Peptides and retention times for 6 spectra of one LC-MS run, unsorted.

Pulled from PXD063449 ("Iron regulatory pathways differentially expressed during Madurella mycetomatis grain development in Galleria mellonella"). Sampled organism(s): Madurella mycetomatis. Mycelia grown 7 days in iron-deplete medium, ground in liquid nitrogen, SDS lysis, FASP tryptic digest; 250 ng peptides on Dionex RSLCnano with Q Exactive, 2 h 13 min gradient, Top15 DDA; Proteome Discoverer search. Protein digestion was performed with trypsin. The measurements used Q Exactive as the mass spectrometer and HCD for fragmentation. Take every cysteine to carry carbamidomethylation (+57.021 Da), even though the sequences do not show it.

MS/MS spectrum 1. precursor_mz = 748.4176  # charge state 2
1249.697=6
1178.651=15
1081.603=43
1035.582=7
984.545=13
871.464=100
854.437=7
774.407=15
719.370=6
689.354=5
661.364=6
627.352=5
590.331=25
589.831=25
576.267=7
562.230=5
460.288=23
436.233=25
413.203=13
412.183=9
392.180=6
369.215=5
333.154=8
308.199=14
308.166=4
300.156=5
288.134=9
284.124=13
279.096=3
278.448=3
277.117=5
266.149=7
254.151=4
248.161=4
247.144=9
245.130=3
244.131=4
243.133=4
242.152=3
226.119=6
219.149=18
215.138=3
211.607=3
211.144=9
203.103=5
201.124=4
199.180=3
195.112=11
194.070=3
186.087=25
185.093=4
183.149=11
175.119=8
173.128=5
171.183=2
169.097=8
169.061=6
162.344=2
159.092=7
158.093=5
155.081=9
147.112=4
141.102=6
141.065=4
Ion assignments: 141.102: internal AP-CO, 155.081: internal PG, 158.093: y1-NH3, 169.097: internal AP, 175.119: y1, 183.149: internal PL-CO, 195.112: internal PP, 211.144: internal PL, 215.138: internal IT, 219.149: a2, 226.119: internal PGA, 247.144: b2, 266.149: internal APP, 300.156: internal ADI, 308.199: internal PPL, 412.183: internal PGAAD, 436.233: y9^2, 460.288: y4, 589.831: y12^2, 590.331: y12^2+i, 774.407: y8, 854.437: y9-NH3, 871.464: y9, 984.545: y10, 1081.603: y11, 1178.651: y12, 1249.697: y13
Best candidate: FVAPPLPGAADITAR (99%)
Recorded at 58.9 min

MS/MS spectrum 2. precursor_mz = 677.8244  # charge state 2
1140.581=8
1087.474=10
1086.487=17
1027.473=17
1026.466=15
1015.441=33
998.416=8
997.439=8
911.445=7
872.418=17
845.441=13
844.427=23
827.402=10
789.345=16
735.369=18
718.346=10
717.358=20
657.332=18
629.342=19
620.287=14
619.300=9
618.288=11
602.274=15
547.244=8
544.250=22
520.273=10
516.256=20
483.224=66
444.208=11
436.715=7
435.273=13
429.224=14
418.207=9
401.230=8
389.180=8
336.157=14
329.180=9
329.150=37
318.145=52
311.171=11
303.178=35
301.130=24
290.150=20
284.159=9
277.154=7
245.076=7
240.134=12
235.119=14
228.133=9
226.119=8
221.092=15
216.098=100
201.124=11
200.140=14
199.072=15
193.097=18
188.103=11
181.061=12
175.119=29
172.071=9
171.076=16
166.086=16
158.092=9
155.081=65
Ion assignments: 166.086: y1, 188.103: a2, 199.072: b2-NH3, 216.098: b2, 311.171: b3-H2O, 318.145: internal PGY, 329.150: y2, 329.180: b3, 429.224: internal KYH, 436.715: b7^2, 444.208: b4, 483.224: y4, 520.273: internal LDKY, 544.250: internal DKYH, 618.288: y10-H2O^2, 620.287: y5, 717.358: b6-H2O, 718.346: b6-NH3, 735.369: b6, 844.427: a7, 872.418: b7, 911.445: y7, 1026.466: y8, 1027.473: y8+i
Best candidate: TNLDKYHPGYF (99%)
Recorded at 32.8 min

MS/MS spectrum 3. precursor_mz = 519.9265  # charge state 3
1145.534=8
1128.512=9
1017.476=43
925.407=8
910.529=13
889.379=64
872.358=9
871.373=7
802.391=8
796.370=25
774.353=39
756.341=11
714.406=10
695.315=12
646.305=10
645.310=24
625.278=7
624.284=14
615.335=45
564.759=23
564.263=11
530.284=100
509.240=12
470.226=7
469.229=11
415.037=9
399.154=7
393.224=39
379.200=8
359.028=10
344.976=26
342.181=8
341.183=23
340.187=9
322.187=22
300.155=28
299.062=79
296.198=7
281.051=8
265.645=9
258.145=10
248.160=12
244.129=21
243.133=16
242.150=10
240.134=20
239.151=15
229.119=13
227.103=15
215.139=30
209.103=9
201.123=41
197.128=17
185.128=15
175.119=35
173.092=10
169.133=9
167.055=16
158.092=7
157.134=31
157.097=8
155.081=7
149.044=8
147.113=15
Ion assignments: 157.134: a2, 158.092: y1-NH3, 175.119: y1, 185.128: b2, 201.123: internal DL-CO, 209.103: internal HA, 229.119: internal DL, 242.150: internal LQ, 244.129: internal KD, 265.645: y4^2, 300.155: b3, 322.187: y2, 393.224: y3, 509.240: y8^2, 530.284: y4, 564.263: y9-H2O^2, 564.759: y9-NH3^2, 645.310: y5, 756.341: y6-H2O, 774.353: y6, 871.373: y7-H2O, 872.358: y7-NH3, 889.379: y7, 1017.476: y8, 1128.512: y9-NH3, 1145.534: y9
Best candidate: LADLQKDEDHAFR (99%)
Recorded at 22.5 min

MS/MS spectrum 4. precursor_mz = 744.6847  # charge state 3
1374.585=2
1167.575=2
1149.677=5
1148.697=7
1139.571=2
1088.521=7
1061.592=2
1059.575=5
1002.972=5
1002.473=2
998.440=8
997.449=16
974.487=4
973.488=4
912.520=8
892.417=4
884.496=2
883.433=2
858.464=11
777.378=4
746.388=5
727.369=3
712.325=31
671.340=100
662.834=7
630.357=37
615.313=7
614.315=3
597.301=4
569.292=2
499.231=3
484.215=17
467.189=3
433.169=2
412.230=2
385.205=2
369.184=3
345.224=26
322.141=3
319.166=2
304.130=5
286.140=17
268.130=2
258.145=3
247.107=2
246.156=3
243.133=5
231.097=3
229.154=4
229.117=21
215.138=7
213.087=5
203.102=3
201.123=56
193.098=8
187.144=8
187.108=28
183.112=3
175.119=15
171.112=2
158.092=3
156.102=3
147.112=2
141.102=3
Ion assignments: 158.092: y1-NH3, 171.112: internal LG, 175.119: y1, 201.123: a2, 203.102: internal TE-CO, 213.087: internal PD, 229.117: b2, 231.097: internal TE, 246.156: y2, 258.145: a3, 268.130: b3-H2O, 286.140: b3, 304.130: internal GYT-H2O, 322.141: internal GYT, 345.224: y3, 385.205: internal GLDV, 484.215: internal DPRD, 597.301: internal PRDDL, 630.357: y6, 662.834: y12-NH3^2, 671.340: y12^2, 712.325: internal PRDDLN[Deamidated], 727.369: y7-H2O, 777.378: y14^2, 858.464: y8, 883.433: y16-H2O^2, 892.417: y16^2, 973.488: y9, 974.487: y9+i, 1002.473: y18^2, 1002.972: y18^2+i, 1088.521: y10, 1374.585: b12
Best candidate: DLGYTEPDPRDDLN[Deamidated]GLDVAR (98%)
Recorded at 55.9 min

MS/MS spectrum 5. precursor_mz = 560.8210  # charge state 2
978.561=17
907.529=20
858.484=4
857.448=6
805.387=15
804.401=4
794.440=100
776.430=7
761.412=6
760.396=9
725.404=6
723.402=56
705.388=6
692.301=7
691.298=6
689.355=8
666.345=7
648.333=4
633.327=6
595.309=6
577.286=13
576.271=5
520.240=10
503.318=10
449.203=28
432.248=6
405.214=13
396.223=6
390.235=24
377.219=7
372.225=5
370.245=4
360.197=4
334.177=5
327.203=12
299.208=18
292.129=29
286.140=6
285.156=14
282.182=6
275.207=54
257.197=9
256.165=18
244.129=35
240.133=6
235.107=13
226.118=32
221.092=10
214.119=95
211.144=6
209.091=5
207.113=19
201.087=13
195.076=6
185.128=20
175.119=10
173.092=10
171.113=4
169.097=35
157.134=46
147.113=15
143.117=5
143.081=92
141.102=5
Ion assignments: 143.081: b2, 143.117: internal GL-CO, 147.113: y1, 157.134: internal AI-CO, 171.113: internal GL, 185.128: internal AI, 207.113: internal AY-CO, 214.119: b3, 221.092: internal YG, 235.107: internal AY, 244.129: internal DK, 256.165: internal AAI, 257.197: y2-H2O, 275.207: y2, 286.140: internal GLD, 292.129: internal AYG, 299.208: a4, 327.203: b4, 334.177: internal YGL, 372.225: y3-H2O, 390.235: y3, 405.214: internal IAYG, 449.203: internal YGLD, 503.318: y4, 705.388: y6-H2O, 723.402: y6, 776.430: y7-H2O, 794.440: y7, 907.529: y8, 978.561: y9
Best candidate: AAAIAYGLDKK (99%)
Recorded at 22.4 min

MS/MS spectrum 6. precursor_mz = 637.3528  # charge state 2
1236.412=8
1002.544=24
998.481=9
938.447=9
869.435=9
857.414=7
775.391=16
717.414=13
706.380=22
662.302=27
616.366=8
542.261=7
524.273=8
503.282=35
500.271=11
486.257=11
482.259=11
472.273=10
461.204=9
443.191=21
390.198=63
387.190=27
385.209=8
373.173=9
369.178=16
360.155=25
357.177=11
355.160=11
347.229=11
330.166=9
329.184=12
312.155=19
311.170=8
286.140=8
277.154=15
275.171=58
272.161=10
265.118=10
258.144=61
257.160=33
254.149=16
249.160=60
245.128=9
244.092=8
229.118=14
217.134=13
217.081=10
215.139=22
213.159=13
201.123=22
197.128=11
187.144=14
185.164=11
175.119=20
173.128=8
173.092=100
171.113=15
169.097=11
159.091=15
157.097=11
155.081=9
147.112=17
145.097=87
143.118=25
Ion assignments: 143.118: internal AV-CO, 145.097: a2, 147.112: y1, 155.081: b2-H2O, 157.097: internal VG, 171.113: internal AV, 173.092: b2, 187.144: internal TI-CO, 197.128: internal TI-H2O, 201.123: internal LD-CO, 215.139: internal TI, 217.081: internal DT, 229.118: internal LD, 244.092: internal N[Deamidated]Q, 254.149: b3-H2O, 257.160: y2-H2O, 258.144: y2-NH3, 272.161: b3, 275.171: y2, 286.140: internal GLD, 311.170: b4-H2O, 312.155: internal LDT-H2O, 329.184: b4, 330.166: internal LDT, 357.177: internal LN[Deamidated]Q, 373.173: y3-NH3, 385.209: internal VGLD, 387.190: internal GLDT, 390.198: y3, 486.257: y4-NH3, 503.282: y4, 616.366: y5, 717.414: y6, 1002.544: y9
Best candidate: TAVGLDTILN[Deamidated]QK (99%)
Recorded at 51.0 min